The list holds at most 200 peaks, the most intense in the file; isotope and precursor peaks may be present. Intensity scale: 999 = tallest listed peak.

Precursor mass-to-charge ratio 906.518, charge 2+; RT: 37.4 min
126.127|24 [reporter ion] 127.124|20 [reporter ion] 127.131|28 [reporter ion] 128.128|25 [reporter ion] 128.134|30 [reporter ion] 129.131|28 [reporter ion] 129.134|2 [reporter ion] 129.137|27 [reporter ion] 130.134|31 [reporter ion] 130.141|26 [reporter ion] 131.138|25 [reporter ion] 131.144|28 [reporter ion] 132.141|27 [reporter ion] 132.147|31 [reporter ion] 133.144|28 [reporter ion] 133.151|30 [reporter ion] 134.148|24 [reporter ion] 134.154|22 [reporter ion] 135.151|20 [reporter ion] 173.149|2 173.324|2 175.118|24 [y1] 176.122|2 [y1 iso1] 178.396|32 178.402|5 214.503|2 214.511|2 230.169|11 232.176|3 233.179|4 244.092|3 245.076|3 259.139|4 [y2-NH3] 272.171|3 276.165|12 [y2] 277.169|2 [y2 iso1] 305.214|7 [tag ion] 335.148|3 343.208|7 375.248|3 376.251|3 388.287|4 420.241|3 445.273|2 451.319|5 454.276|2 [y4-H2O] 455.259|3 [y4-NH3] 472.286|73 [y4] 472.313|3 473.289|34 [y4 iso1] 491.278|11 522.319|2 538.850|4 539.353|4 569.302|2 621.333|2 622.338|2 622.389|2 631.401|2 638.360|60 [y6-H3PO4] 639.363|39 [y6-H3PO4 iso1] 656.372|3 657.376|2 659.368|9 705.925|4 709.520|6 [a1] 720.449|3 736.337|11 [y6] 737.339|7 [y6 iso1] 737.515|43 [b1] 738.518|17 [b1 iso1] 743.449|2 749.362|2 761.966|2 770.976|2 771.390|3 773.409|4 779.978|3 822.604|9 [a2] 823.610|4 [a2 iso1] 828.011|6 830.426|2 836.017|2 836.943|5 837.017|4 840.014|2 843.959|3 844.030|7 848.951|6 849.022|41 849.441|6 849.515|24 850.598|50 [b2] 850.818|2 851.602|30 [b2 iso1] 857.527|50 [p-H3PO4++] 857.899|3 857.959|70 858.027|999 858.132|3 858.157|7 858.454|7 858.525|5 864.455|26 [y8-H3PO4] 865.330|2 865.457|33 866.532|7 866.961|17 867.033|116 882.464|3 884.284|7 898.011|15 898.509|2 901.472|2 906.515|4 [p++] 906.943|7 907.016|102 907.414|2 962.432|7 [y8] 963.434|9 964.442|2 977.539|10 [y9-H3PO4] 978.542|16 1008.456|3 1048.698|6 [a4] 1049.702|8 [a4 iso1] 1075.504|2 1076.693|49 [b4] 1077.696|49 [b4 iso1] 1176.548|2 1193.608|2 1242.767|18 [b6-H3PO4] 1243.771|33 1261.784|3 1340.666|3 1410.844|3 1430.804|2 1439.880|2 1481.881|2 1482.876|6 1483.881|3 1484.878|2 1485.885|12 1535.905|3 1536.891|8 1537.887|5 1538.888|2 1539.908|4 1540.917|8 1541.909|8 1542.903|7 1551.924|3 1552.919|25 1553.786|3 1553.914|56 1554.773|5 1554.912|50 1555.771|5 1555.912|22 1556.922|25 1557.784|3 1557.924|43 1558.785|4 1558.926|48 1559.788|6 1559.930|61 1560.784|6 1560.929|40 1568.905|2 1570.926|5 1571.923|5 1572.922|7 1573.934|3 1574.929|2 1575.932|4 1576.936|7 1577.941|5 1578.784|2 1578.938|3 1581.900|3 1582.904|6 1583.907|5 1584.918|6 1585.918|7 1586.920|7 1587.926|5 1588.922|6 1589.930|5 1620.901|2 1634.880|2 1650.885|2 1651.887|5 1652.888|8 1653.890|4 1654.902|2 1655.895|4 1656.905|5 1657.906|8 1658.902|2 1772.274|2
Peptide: (tmtpro)-K(tmtpro)IPEPS(ph)PVTR (99%)
Molecular formula: C66[13C]14H137N16[15N]4O24P | Theoretical neutral mass: 1811.0203 Da | Intensity explained: 32% | Protein match: Kinesin-like protein KIF21A (KIF21A, Q7Z4S6) | Protein positions: 1234-1243 | Neutral mass: 1811.021 Da | Residues whose order the peaks leave open: P3-E4, P5-S6, P7-V8

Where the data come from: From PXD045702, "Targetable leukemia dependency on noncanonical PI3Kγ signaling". The biological source of the sample is Homo sapiens. The study examines the dependency of acute leukemia cells on noncanonical PI3Kγ signaling, including PAK1 as a substrate, and the effects of the PI3Kγ inhibitor eganelisib. These runs are two injections of one TMTpro-18plex multiplexed phosphopeptide-enriched sample, so the conditions are mixed within each run. Recorded for this sample: extract: phosphopeptide enrichment (Fe-NTA). Enzyme: trypsin. The spectra come from Orbitrap Fusion Lumos, and fragmentation was by HCD.